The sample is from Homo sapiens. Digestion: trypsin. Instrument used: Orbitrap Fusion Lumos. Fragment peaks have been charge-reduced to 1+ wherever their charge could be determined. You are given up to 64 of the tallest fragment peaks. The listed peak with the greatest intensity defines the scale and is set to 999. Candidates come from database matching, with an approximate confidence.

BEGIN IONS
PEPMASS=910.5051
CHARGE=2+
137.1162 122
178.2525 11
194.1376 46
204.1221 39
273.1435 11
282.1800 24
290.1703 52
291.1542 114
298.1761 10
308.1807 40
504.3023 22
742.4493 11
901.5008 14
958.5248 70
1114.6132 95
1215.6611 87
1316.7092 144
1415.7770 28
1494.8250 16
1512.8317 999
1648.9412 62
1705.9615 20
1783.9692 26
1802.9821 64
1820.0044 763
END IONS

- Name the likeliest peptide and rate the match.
  1) NGK[Label:13C(6)15N(2)]PVTTGVSETVFLPR[Label:13C(6)15N(4)], probability 99%

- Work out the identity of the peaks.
  194.1376 internal GK[Label:13C(6)15N(2)]; 282.1800 y2; 290.1703 b3-H2O; 291.1542 b3-NH3; 298.1761 internal PVT; 308.1807 b3; 504.3023 b5; 742.4493 y6; 901.5008 parent-H2O^2+; 958.5248 y8; 1114.6132 y10; 1215.6611 y11; 1316.7092 y12; 1415.7770 y13; 1494.8250 y14-H2O; 1512.8317 y14; 1648.9412 y15; 1705.9615 y16; 1820.0044 parent

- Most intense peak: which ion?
  That's y14 at m/z 1512.8317, in other words the last 14 residues (PVTTGVSETVFLPR), charge 1+.

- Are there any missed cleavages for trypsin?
  Missed cleavages: none.

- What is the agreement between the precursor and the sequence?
  The m/z calculates to 910.5052, so the error is -0.1 ppm.